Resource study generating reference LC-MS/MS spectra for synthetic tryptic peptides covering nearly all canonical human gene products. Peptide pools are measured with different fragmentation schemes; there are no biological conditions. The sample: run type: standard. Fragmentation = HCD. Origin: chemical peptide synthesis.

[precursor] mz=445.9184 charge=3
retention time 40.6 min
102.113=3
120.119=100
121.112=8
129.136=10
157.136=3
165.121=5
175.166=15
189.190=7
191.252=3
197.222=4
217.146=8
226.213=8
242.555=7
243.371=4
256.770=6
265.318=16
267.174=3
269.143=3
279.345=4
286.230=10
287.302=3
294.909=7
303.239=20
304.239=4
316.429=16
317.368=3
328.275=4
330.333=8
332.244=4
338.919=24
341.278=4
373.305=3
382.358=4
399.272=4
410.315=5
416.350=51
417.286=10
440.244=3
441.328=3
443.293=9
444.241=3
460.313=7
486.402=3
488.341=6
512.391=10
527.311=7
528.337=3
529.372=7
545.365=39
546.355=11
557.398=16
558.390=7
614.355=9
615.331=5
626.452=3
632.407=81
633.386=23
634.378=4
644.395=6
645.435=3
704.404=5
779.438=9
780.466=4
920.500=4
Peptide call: PKLAFFSEIQR
Confidence in the match: uncertain
Could also be: n/a
Explained peaks: precursor-NH3+++ (440.244); b6 (704.404); b8 (920.500)